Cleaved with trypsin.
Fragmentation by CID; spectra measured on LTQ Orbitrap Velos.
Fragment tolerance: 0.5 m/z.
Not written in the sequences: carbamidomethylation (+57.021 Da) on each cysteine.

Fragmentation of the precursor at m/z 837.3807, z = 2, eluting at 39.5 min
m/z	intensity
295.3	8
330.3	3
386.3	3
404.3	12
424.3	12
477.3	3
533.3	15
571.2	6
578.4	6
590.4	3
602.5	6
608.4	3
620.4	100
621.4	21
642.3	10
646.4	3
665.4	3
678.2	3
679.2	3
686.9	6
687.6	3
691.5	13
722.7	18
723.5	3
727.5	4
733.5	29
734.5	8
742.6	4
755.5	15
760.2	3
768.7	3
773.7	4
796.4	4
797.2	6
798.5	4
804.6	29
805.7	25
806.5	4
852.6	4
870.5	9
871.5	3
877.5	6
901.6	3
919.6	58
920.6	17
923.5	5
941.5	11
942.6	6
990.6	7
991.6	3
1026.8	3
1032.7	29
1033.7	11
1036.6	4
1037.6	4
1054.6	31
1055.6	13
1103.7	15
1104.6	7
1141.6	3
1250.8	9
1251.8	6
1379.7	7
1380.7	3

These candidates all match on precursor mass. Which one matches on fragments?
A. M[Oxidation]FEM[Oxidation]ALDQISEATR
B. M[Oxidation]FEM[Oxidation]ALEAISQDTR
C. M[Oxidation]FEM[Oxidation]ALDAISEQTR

Candidate C: M[Oxidation]FEM[Oxidation]ALDAISEQTR. Matched ions (b and y): 12 for A, 10 for B and 19 for C.

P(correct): 99%
Peak assignments: 620.4 is y(5) | 919.6 is y(8) | 1054.6 is b(9) | 804.6 is y(7) | 733.5 is y(6) | 1032.7 is y(9) | 621.4 is y(5) M+1 | 920.6 is y(8) M+1 | 1103.7 is y(10) | 533.3 is y(4) | 755.5 is b(6) | 1055.6 is b(9) M+1 | 404.3 is y(3) | 424.3 is b(3) | 941.5 is b(8) | 1033.7 is y(9) M+1 | 642.3 is b(5) | 870.5 is b(7) | 1250.8 is y(11) | 734.5 is y(6) M+1 | 295.3 is b(2) | 1104.6 is y(10) M+1 | 1379.7 is y(12) | 1251.8 is y(11) M+1 | 602.5 is y(5)-H2O | 571.2 is b(4) | 942.6 is b(8) M+1 | 923.5 is b(8)-H2O | 1036.6 is b(9)-H2O | 727.5 is a(6) | 852.6 is b(7)-H2O | 901.6 is y(8)-H2O | 1141.6 is b(10) | 386.3 is y(3)-H2O | 871.5 is b(7) M+1